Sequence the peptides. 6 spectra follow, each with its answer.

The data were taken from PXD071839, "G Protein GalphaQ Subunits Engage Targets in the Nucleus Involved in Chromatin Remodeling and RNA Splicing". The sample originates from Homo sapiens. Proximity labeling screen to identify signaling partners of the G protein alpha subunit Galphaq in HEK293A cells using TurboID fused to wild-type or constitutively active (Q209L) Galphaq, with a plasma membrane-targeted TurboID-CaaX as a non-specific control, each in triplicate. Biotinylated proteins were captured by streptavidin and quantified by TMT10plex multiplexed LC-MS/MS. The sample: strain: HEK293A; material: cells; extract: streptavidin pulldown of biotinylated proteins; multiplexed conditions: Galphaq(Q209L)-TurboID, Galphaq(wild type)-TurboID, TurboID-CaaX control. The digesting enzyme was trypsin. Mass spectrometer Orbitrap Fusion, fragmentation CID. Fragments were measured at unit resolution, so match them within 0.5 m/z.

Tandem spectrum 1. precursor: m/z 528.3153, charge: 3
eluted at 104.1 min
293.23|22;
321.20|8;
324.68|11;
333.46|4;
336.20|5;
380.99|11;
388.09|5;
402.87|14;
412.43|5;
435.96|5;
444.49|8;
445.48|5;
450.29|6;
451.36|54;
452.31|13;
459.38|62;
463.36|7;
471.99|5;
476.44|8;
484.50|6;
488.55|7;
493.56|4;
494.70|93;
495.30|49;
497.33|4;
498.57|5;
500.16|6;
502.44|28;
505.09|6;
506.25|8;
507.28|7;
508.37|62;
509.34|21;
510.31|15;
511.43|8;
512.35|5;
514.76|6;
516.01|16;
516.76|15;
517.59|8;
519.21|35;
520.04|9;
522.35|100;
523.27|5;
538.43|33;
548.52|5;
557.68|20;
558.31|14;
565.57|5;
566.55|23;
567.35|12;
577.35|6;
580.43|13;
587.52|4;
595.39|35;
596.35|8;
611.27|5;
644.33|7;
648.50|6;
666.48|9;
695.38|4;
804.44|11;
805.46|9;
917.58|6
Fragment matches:
m/z 451.36: y1 +K[+304.2071]
m/z 508.37: y2 +G
m/z 595.39: y3 +S
m/z 666.48: y4 +A
m/z 519.21: y7^2 +EEL
m/z 804.44: b4
m/z 402.87: b4^2
m/z 917.58: b5 +L
m/z 459.38: b5^2
m/z 494.70: b6^2 +A
m/z 538.43: b7^2 +S
m/z 577.35: y3-H2O
m/z 522.35: precursor-H2O^3
m/z 452.31: y1 13C
m/z 509.34: y2 13C
m/z 596.35: y3 13C
Matches: {"[+304.2071]-LQEELASGK[+304.2071]": "95%"}
Calculated mass: 1581.9223 Da | Measured neutral mass: 1581.924 Da | Stretches of unproven order: L1-Q2

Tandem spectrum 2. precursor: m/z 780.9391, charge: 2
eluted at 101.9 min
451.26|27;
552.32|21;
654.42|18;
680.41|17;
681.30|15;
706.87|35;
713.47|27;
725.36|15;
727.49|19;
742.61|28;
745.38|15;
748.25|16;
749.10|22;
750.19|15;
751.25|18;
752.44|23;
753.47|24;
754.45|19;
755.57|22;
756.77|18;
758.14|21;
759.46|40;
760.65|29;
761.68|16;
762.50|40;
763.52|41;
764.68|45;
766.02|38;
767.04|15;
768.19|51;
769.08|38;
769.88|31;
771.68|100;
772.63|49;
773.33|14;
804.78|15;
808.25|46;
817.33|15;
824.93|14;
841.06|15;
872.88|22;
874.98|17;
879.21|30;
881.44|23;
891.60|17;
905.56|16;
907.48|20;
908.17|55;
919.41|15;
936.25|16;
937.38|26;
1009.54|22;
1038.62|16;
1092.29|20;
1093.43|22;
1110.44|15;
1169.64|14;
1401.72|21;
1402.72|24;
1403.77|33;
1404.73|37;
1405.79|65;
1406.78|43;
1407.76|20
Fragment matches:
m/z 451.26: y1 +K[+304.2071]
m/z 552.32: y2 +T
m/z 680.41: y3 +Q
m/z 907.48: y5 +NL
m/z 1038.62: y6 +M
m/z 1169.64: y7 +M
m/z 654.42: b3 +[+304.2071]-SMM
m/z 768.19: b4 +N
m/z 881.44: b5 +L
m/z 1009.54: b6 +Q
m/z 1110.44: b7 +T
m/z 751.25: b4-NH3
m/z 771.68: precursor-H2O^2
Matches: {"[+304.2071]-SMMNLQTK[+304.2071]": "99%"}
Calculated mass: 1559.8661 Da | Measured neutral mass: 1559.864 Da | Stretches of unproven order: none

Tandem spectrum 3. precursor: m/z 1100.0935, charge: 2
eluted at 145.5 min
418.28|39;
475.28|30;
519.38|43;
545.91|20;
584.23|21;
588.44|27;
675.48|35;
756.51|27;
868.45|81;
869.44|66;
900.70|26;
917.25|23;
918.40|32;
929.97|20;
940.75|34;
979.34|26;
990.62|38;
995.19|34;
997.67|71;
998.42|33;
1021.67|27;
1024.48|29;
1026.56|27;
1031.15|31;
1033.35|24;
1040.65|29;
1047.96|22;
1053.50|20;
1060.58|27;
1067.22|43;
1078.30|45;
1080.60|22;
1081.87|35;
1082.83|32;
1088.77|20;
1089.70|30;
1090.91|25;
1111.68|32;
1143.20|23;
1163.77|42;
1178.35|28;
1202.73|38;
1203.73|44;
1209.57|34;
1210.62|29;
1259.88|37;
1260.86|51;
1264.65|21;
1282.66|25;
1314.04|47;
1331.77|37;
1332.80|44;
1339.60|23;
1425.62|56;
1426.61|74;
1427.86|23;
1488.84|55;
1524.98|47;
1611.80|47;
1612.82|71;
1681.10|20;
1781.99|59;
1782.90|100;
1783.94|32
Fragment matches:
m/z 519.38: y4
m/z 868.45: y7 +GYE
m/z 997.67: y8 +E
m/z 1209.57: y10 +VI
m/z 1425.62: y12 +SE
m/z 1524.98: y13 +V
m/z 1611.80: y14 +S
m/z 1781.99: y16 +GL
m/z 418.28: b1 +[+304.2071]-I
m/z 475.28: b2 +G
m/z 588.44: b3 +L
m/z 675.48: b4 +S
m/z 990.62: b7 +VSE
m/z 1089.70: b8 +V
m/z 1202.73: b9 +I
m/z 1331.77: b10 +E
m/z 1681.10: b13 +GYE
m/z 979.34: y8-H2O
m/z 756.51: b5-H2O
m/z 1210.62: y10 13C
Matches: {"[+304.2071]-IGLSVSEVIEGYEIAC[+57.0215]R": "99%"}
Calculated mass: 2198.1578 Da | Measured neutral mass: 2198.172 Da | Stretches of unproven order: S6-E7, G11-E13, I14-R17

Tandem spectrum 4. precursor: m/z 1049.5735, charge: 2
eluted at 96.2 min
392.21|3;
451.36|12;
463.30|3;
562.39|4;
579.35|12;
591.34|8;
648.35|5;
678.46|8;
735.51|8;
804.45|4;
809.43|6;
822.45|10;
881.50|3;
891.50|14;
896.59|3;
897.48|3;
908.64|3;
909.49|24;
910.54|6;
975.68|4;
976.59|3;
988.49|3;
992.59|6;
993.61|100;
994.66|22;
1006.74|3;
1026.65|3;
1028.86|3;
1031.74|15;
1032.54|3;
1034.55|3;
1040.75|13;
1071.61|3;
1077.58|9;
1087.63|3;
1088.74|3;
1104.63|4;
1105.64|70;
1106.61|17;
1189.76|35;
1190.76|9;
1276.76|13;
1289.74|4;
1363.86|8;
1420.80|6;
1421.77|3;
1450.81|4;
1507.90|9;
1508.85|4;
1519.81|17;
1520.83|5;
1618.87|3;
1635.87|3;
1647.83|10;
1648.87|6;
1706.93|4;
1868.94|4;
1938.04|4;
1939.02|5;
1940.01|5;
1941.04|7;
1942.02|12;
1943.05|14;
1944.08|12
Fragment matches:
m/z 451.36: y1 +K[+304.2071]
m/z 579.35: y2 +Q
m/z 678.46: y3 +V
m/z 809.43: y4 +M
m/z 896.59: y5 +S
m/z 993.61: y6 +P
m/z 1189.76: y8 +PV
m/z 1276.76: y9 +S
m/z 1363.86: y10 +S
m/z 1450.81: y11 +S
m/z 1507.90: y12 +G
m/z 1635.87: y13 +Q
m/z 1706.93: y14 +A
m/z 392.21: b1 +[+304.2071]-S
m/z 463.30: b2 +A
m/z 591.34: b3 +Q
m/z 648.35: b4 +G
m/z 735.51: b5 +S
m/z 822.45: b6 +S
m/z 909.49: b7 +S
m/z 1006.74: b8 +P
m/z 1105.64: b9 +V
m/z 1289.74: b11 +PS
m/z 1420.80: b12 +M
m/z 1519.81: b13 +V
m/z 1647.83: b14 +Q
m/z 562.39: y2-NH3
m/z 975.68: y6-H2O
m/z 1618.87: y13-NH3
m/z 804.45: b6-H2O
m/z 891.50: b7-H2O
m/z 988.49: b8-H2O
m/z 1087.63: b9-H2O
m/z 1088.74: b9-NH3
m/z 881.50: a7
m/z 1077.58: a9
m/z 1040.75: precursor-H2O^2
m/z 910.54: b7 13C
m/z 994.66: y6 13C
m/z 1106.61: b9 13C
m/z 1190.76: y8 13C
m/z 1421.77: b12 13C
m/z 1508.85: y12 13C
m/z 1520.83: b13 13C
m/z 1648.87: b14 13C
Matches: {"[+304.2071]-SAQGSSSPVPSMVQK[+304.2071]": "99%"}
Calculated mass: 2097.1385 Da | Measured neutral mass: 2097.132 Da | Stretches of unproven order: none

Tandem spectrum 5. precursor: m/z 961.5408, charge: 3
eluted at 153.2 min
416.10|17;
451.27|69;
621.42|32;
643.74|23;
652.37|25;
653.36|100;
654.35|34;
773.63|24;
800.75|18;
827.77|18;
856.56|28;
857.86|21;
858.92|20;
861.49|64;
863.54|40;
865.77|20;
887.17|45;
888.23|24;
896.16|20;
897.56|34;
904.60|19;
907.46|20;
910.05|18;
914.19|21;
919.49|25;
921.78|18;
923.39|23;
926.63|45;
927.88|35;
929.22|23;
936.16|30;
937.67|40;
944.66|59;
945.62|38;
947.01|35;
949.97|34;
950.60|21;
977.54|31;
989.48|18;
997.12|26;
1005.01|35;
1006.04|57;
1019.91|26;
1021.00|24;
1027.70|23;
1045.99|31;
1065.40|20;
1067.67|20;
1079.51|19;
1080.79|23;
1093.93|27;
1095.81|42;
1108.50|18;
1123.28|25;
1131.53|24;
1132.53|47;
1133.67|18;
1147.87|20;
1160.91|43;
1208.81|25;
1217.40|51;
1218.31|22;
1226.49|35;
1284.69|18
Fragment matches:
m/z 451.27: y1 +K[+304.2071]
m/z 621.42: y3 +GI
m/z 863.54: y5 +NQ
m/z 773.63: b4
m/z 896.16: b13^2
m/z 947.01: b14^2 +T
m/z 1067.67: b16^2 +QN
m/z 1131.53: b17^2 +Q
m/z 887.17: b13-H2O^2
m/z 937.67: b14-H2O^2
Matches: {"[+304.2071]-LLEIITTTIEETETQNQGIK[+304.2071]": "90%"}
Calculated mass: 2881.6145 Da | Measured neutral mass: 2881.601 Da | Stretches of unproven order: L1-I4, I5-E13, G18-I19

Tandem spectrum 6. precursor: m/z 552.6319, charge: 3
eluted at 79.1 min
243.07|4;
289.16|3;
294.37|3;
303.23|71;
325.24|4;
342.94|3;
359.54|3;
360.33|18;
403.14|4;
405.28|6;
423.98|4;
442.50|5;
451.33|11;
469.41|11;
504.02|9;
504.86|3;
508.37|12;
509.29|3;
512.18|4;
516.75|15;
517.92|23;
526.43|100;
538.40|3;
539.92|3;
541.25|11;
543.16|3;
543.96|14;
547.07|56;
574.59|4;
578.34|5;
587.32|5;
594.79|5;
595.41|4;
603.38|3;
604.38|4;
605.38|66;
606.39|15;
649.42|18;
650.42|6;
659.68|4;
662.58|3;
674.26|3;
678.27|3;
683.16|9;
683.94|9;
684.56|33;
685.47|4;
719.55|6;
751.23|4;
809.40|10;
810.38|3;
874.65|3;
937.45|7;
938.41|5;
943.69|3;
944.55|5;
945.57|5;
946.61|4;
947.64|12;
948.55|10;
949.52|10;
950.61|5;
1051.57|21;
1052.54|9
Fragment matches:
m/z 451.33: y1 +K[+304.2071]
m/z 508.37: y2 +G
m/z 605.38: y3 +P
m/z 303.23: y3^2
m/z 719.55: y4 +N
m/z 360.33: y4^2
m/z 539.92: y7^2 +AC[+57.0215]Q
m/z 578.34: b2 +[+304.2071]-C[+57.0215]I
m/z 649.42: b3 +A
m/z 809.40: b4 +C[+57.0215]
m/z 405.28: b4^2
m/z 937.45: b5 +Q
m/z 469.41: b5^2
m/z 1051.57: b6 +N
m/z 526.43: b6^2
m/z 603.38: b8^2 +PG
m/z 509.29: y2 13C
m/z 606.39: y3 13C
m/z 650.42: b3 13C
m/z 810.38: b4 13C
m/z 938.41: b5 13C
m/z 1052.54: b6 13C
Matches: {"[+304.2071]-C[+57.0215]IAC[+57.0215]QNPGK[+304.2071]": "99%"}
Calculated mass: 1654.8780 Da | Measured neutral mass: 1654.874 Da | Stretches of unproven order: C1-I2